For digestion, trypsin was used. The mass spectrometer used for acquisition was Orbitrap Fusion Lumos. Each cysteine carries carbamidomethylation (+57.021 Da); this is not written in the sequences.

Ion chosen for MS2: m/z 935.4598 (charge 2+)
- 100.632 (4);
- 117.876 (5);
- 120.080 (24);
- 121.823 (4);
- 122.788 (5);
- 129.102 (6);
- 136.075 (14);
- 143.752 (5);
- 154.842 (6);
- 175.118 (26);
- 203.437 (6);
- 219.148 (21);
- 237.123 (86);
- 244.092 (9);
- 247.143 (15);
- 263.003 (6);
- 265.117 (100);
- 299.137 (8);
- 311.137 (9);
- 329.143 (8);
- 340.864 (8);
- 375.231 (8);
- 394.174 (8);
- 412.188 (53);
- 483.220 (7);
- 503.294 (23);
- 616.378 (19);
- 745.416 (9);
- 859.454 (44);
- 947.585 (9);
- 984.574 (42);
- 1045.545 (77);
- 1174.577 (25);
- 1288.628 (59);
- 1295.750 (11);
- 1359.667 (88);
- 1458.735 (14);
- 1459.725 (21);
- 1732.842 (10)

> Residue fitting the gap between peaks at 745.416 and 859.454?
The gap is 114.038, which matches asparagine (N), residue mass 114.043.

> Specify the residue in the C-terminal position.
R, arginine.

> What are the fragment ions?
175.118 y1; 375.231 y3; 503.294 y4; 616.378 y5; 745.416 y6; 859.454 y7; 1045.545 y8; 1174.577 y9; 1288.628 y10; 1359.667 y11; 1458.735 y12; 265.117 b2; 412.188 b3; 394.174 b3-H2O; 237.123 a2; 219.148 FV-CO internal; 244.092 NE internal; 247.143 FV internal; 311.137 YF internal; 120.080 F immonium; 136.075 Y immonium; 1459.725 y12 iso1

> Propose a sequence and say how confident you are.
TYFVANEWNEIQTVR
Estimated confidence: high

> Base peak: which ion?
m/z: 265.117 | Ion: b2 | Description: the first 2 residues (TY), charge 1+